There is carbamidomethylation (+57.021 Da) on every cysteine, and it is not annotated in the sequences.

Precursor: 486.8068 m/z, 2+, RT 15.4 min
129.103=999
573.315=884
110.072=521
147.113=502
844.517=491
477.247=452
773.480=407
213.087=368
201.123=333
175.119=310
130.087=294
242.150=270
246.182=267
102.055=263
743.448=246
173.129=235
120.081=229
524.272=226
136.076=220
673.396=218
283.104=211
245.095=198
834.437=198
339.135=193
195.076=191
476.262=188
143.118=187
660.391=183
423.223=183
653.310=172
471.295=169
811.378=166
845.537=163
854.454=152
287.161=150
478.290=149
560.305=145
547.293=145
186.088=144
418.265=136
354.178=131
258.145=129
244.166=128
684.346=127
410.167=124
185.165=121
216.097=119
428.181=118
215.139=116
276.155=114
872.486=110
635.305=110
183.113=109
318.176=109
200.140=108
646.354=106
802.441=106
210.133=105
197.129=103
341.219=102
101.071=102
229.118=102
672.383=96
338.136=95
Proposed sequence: KALLETGLK
Match confidence: very strong
Other possibilities: none
Calculated monoisotopic mass: 971.6015 Da | Precursor error: -2.6 ppm | Share of listed intensity explained: 29% | Cleavages seen: 5 of 8 | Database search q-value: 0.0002 | Source protein: Accessory colonization factor AcfA (VC_0844, H9L4S5) | Taxon: Vibrio cholerae
Assigned peaks: 102.055 (imm(E)), 129.103 (y(1)-H2O+), 130.087 (y(1)-NH3+), 147.113 (y(1)+), 183.113 (b(2)-NH3+), 200.140 (b(2)+), 201.123 (y(4)-NH3++), 418.265 (y(4)+), 478.290 (p-NH3++), 660.391 (y(6)+), 773.480 (y(7)+), 844.517 (y(8)+)

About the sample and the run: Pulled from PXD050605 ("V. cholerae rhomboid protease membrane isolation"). The sample under study is from Vibrio cholerae O1 biovar El Tor str. N16961. Experimental condition: strain: N16961; material: membrane fraction; fraction: gel band 10. Digestion enzyme: trypsin. Instrument | Orbitrap Fusion Lumos.